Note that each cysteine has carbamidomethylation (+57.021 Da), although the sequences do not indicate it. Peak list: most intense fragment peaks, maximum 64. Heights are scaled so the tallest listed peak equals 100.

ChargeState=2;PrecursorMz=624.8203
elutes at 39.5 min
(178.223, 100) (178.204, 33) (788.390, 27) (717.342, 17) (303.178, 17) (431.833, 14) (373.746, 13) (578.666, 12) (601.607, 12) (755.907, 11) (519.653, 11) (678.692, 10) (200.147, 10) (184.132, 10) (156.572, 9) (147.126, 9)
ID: FAK[GG]AIADDQR [0.90]
Modified residues: a diglycine remnant of ubiquitin on K3; Formula: C53H85N17O18; Error: +0.2 ppm; Explained intensity: 19%; Backbone bonds with an ion: 3 of 9; Species: Homo sapiens; Residues the ladder does not order: F1-K3, I5-D8, Q9-R10
Matched peaks: y2+ (303.18), y6+ (717.34), y7+ (788.39)

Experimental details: Source organism: Homo sapiens. Sample conditions: strain: HEK293T; material: cells; genotype: mysterin ATPase mutant (K2426A/K2775A) overexpression; extract: K-ε-GG ubiquitin remnant peptide enrichment. enzyme=trypsin. Instrument = Orbitrap Fusion Lumos; fragmentation = HCD.